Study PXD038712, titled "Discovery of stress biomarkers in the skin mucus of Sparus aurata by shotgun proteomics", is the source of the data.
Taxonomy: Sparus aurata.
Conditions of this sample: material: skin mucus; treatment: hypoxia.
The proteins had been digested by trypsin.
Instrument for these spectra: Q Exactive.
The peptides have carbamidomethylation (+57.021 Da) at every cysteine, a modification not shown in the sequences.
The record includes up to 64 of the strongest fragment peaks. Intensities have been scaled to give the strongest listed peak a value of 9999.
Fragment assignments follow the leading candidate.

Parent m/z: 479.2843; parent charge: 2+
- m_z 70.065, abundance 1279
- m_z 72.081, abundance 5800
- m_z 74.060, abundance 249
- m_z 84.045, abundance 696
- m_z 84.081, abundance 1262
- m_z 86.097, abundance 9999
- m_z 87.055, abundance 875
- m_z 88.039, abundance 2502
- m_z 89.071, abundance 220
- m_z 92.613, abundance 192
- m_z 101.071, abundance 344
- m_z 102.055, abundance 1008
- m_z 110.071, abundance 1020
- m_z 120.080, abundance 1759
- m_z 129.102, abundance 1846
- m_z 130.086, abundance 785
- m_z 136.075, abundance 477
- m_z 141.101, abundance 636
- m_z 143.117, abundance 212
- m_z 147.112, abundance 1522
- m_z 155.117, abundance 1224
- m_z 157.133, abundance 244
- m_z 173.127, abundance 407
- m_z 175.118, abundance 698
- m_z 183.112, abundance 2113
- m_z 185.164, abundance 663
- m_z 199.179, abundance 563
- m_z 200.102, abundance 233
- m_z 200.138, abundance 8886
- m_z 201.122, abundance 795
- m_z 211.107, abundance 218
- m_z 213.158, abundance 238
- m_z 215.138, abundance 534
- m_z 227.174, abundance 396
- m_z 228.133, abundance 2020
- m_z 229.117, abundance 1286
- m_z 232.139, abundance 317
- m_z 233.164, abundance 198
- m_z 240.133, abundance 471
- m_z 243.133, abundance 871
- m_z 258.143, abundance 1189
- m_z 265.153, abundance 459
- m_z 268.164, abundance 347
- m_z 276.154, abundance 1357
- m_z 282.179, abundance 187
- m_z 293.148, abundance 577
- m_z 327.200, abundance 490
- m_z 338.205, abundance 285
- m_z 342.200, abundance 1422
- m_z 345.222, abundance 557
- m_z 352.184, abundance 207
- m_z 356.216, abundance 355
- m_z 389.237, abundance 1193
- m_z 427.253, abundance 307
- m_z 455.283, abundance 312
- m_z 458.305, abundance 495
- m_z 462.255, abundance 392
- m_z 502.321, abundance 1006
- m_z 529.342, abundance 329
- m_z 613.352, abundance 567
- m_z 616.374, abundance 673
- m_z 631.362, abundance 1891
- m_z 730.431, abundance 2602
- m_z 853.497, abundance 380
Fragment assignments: imm(V) 72.081; imm(E-H2O) 84.045; imm(K-NH3) 84.081; imm(L/I) 86.097; a1 87.055; imm(E) 102.055; y1-H2O 129.102; y1-NH3 130.086; y1 147.112; int LV-CO 185.164; int LL-CO 199.179; a2 200.138; int VE-CO 201.122; b2-NH3 211.107; int LV 213.158; int EL-CO 215.138; int LL 227.174; b2 228.133; int VE 229.117; int EL 243.133; y2-H2O 258.143; y2 276.154; b3 327.200; int ELL-H2O 338.205; int LVE 342.200; int ELL 356.216; y3 389.237; int LVEL 455.283; y4 502.321; y5-H2O 613.352; y5 631.362; y6 730.431
ID: NLVELLEK (0.99)
Matched intensity: 73%; Bond coverage: 6 of 7; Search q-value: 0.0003; Order not fixed by the main ion series: N1-L2